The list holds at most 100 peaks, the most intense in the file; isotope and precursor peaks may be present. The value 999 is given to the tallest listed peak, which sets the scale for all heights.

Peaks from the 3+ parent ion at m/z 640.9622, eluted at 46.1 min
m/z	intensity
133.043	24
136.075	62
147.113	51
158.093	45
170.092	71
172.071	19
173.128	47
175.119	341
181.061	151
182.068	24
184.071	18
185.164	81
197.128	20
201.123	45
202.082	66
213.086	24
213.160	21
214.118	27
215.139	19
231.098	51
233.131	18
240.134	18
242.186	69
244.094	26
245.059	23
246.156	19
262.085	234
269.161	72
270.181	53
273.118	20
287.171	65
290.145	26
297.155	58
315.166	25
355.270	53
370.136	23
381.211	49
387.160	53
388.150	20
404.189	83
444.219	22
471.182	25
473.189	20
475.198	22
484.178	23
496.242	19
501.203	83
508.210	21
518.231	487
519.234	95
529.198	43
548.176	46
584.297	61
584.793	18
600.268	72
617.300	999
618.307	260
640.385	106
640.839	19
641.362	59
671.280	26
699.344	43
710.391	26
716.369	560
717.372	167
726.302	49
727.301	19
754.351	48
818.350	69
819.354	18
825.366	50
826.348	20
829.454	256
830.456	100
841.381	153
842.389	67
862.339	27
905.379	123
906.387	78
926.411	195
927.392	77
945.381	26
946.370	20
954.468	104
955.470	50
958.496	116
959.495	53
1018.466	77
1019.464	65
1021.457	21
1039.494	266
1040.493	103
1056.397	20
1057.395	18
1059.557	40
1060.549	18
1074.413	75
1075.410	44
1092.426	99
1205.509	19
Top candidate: GGSLC[Carbamidomethyl]SGNETELVVNNDR (prob. 0.99)
Modified residues: carbamidomethylation on C5; Formula: C75H125N25O32S; Intensity explained: 59%; Backbone bonds with an ion: 12 of 17
Marked peaks: 617.300: y5 | 716.369: y6 | 518.231: y4 | 175.119: y1 | 618.307: y5 iso1 | 829.454: y7 | 717.372: y6 iso1 | 958.496: y8 | 830.456: y7 iso1 | 1092.426: b11 | 519.234: y4 iso1 | 501.203: y4-17 | 404.189: y3 | 185.164: int. LV-28 | 1074.413: b11-18 | 600.268: y5-17 | 202.082: b3 | 287.171: a4 | 297.155: b4-18 | 959.495: y8 iso1 | 387.160: y3-17 | 231.098: int. ET | 173.128: int. SL-28 | 158.093: y1-17 | 201.123: int. SL | 1075.410: b11-18 iso1 | 699.344: y6-17 | 862.339: b9 | 214.118: int. VN | 290.145: y2 | 244.094: int. NE | 945.381: b10-18 | 315.166: b4 | 133.043: imm. C(cam) | 213.086: int. ET-18 | 475.198: b5 | 213.160: int. LV | 273.118: y2-17 | 172.071: int. GN | 1205.509: b12 | 184.071: b3-18
Looks chimeric with: IKITVDDDSFK (2+, m/z 640.84): 147.113: y1 | 242.186: b2 | 355.270: b3 | 381.211: y3 | 496.242: y4 | 825.366: y7 | 926.411: y8 | 1039.494: y9

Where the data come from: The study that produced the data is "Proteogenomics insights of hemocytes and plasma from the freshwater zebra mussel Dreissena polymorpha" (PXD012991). The origin of the sample is Dreissena polymorpha. Proteogenomic study of zebra mussel hemolymph combining RNA-seq-derived protein databases with shotgun proteomics to discover immune proteins in hemocytes and plasma. Four hemolymph-derived protein samples were analysed. Digestion was done with trypsin. The experiment used Q Exactive as its mass spectrometer.